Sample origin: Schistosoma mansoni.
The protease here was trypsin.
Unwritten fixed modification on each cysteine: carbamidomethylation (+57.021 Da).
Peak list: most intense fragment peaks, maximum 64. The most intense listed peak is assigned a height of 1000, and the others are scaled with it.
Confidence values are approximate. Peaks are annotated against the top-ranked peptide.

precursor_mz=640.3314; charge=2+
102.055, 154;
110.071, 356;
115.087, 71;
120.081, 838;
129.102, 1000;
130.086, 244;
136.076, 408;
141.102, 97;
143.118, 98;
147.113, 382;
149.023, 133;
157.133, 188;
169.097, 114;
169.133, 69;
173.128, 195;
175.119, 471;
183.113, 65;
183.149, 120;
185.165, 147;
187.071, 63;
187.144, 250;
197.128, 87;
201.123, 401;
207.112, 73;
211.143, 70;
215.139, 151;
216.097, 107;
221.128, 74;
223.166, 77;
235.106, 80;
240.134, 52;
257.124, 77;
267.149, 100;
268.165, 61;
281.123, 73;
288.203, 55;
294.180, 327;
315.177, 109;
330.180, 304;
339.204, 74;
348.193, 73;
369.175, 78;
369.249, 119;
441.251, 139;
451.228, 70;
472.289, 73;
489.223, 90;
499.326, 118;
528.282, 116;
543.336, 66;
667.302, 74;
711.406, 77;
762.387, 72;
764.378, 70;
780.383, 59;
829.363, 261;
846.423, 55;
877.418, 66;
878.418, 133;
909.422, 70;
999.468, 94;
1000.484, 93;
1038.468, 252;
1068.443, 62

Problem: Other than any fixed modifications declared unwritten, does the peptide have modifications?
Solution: The answer is no.

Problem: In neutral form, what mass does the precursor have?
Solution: Take the m/z, subtract 1.00728, multiply what remains by 2, and you get 1278.648 Da.

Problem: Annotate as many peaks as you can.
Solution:
- 175.119: y1
- 667.302: y5
- 780.383: y6
- 909.422: y7
- 1038.468: y8
- 762.387: y6-H2O
- 102.055: E immonium
- 120.081: F immonium

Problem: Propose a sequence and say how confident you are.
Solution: LKEELEESFR
Confidence: probable, 95%

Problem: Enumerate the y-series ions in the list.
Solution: y1, y5, y6, y7 and y8.

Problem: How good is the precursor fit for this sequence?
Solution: With a calculated m/z of 640.3301, the error comes to +2.1 ppm.

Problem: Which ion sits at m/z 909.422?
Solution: The peak at m/z 909.422 is y7: the last 7 residues (ELEESFR), charge 1+.

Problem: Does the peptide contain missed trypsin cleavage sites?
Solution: The sequence shows 1: after K2.